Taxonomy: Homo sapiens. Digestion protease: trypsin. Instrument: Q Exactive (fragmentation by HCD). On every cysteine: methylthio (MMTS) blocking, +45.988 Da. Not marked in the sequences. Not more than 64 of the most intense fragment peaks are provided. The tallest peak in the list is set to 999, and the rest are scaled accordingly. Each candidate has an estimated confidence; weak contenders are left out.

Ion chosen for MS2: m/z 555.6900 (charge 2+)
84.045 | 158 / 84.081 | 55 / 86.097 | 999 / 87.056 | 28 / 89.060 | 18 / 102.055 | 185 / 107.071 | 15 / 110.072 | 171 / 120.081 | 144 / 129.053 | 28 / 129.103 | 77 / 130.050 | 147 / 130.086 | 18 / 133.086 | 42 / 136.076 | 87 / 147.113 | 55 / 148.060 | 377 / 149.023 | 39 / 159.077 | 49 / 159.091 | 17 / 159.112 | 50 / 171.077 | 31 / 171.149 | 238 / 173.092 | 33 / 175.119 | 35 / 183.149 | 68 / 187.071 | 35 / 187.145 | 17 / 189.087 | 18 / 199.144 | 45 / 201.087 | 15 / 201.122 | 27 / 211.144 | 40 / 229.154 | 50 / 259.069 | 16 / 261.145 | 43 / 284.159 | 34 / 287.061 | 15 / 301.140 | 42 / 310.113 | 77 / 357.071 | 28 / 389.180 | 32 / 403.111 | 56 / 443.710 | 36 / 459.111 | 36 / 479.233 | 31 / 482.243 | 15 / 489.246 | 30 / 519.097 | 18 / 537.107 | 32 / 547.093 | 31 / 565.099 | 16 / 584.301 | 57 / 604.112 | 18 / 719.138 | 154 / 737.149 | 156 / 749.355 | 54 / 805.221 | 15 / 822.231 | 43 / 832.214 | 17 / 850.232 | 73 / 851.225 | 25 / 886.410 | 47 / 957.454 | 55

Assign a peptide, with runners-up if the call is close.
ECCHGDLLE
Confidence: secure

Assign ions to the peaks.
imm(E-H2O)	84.045
imm(L/I)	86.097
a1	102.055
imm(H)	110.072
y1-H2O	130.050
y1	148.060
internal-CH-CO	259.069
y2	261.145
internal-CH	287.061
internal-HGD	310.113
internal-CHGD	459.111
y4	489.246
a4	537.107
b4-H2O	547.093
b4	565.099
b5-H2O	604.112
b6-H2O	719.138
b6	737.149
b7-H2O	832.214
b7	850.232

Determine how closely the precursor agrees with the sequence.
From the calculated m/z, 555.6898, an error of +0.4 ppm follows.

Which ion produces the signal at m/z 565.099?
m/z 565.099 is b4: the first 4 residues (ECCH), charge 1+.